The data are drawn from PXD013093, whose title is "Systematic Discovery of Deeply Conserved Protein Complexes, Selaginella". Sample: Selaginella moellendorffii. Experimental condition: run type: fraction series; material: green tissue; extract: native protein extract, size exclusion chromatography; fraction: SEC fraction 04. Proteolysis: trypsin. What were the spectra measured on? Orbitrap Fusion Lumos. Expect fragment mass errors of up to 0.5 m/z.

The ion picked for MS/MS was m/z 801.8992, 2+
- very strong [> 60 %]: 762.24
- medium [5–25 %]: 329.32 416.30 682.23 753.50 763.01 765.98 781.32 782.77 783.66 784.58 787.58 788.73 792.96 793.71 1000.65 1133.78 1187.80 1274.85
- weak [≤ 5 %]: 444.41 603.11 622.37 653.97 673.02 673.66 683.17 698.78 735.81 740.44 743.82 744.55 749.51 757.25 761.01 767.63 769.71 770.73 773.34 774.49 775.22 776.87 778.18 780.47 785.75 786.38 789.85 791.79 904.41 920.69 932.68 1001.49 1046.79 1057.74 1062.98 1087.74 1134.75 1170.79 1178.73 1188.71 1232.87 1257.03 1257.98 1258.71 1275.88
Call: QEIVSNQQM[+15.9949]ISPGR
Probability: 99%
Other candidates: none in contention
Elemental formula: C65H111N21O24S | Calculated monoisotopic mass: 1601.7832 Da | Error: +0.4 ppm | Matched intensity: 20% | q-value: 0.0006 | Protein match: Glycosyltransferase in CAZY family GT24 (GT24A1, D8T892) | Position in protein: 384-397 | Taxon: Selaginella moellendorffii | Observed mass: 1601.784 Da
Fragment annotation: [(329.32, "y3"), (416.30, "y4"), (787.58, "y7-NH3"), (792.96, "parent-H2O++"), (932.68, "y8"), (1057.74, "b9-NH3"), (1133.78, "y10"), (1134.75, "y10 iso1"), (1170.79, "b10-NH3"), (1187.80, "b10"), (1188.71, "b10 iso1"), (1232.87, "y11"), (1274.85, "b11"), (1275.88, "b11 iso1")]